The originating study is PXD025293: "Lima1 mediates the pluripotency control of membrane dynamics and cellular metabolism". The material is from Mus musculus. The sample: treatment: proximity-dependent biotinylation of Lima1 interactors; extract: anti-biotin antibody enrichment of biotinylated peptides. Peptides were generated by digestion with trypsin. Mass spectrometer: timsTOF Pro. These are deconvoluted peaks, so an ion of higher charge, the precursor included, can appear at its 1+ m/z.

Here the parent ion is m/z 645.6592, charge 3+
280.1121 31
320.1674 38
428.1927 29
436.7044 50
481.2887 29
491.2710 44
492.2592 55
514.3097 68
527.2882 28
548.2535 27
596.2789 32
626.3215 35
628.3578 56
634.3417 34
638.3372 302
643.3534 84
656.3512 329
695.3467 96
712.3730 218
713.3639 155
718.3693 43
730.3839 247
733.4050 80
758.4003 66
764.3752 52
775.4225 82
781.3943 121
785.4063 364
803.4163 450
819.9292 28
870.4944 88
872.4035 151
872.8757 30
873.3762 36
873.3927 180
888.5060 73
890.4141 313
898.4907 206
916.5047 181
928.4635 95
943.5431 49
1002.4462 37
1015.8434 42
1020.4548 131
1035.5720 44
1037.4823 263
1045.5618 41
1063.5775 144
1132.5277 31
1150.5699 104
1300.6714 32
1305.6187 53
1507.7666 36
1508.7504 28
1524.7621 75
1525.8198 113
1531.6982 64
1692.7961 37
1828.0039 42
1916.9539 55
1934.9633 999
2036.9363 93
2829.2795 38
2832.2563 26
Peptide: RPPS(-h2o)AFFLFC(cam)SENRPK (75%)
Peaks accounted for: precursor (1934.9633), b7 (785.4063), y7 (890.4141), b6 (638.3372), y8 (1037.4823), y6 (730.3839), y6-H2O (712.3730), b8 (898.4907), y7-NH3 (873.3927), y6-NH3 (713.3639), y7-H2O (872.4035), y8-NH3 (1020.4548), y9 (1150.5699), a8 (870.4944), y5 (643.3534), y4 (514.3097), y7-H2O 2+ (436.7044), b5 (491.2710), b9 (1045.5618), y5-NH3 (626.3215)